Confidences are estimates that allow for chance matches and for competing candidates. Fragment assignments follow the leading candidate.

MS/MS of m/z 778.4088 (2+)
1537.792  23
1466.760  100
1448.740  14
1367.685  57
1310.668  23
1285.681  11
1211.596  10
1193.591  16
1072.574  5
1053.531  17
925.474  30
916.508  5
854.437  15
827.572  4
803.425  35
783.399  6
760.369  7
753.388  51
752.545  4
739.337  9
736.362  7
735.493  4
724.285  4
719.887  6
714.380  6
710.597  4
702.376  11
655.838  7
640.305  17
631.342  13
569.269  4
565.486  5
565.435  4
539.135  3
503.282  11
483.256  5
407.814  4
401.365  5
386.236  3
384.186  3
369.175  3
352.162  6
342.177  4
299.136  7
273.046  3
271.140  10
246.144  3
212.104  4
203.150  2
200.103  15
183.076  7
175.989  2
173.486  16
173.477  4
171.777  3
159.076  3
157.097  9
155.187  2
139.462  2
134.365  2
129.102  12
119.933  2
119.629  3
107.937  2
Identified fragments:
246.144	y3 +GVA
503.282	y6 +TGV
631.342	y7 +Q
702.376	y8 +A
803.425	y9 +T
916.508	y10 +I
1285.681	y14
200.103	b2 +AQ
271.140	b3 +A
569.269	b6 +PNS
640.305	b7 +A
753.388	b8 +I
854.437	b9 +T
925.474	b10 +A
1053.531	b11 +Q
1211.596	b13 +TG
1310.668	b14 +V
1367.685	b15 +G
1466.760	b16 +V
183.076	b2-17
736.362	b8-17
1193.591	b13-18
1448.740	b16-18
129.102	internal-GV-28
157.097	internal-GV
159.076	internal-SA
212.104	internal-PN
299.136	internal-PNS
483.256	internal-PNSAI
Top hit: AQAPNSAITAQTGVGVA (almost certain)
Calculated monoisotopic mass: 1554.8002 Da
Error: +1.8 ppm
Backbone bonds with an ion: 12 of 16
Protein: Histone deacetylase complex subunit SAP130 (SAP130, Q9H0E3)
Location: 521-537
Order taken from the database: A1-Q2, P4-S6, T12-G13

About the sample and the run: Sample: Homo sapiens. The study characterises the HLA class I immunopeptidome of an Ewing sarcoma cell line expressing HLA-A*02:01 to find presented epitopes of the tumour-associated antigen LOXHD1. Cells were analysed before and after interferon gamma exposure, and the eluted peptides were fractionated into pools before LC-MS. Enzyme: none (no digestion step). Mass spectrometer used: Orbitrap Fusion.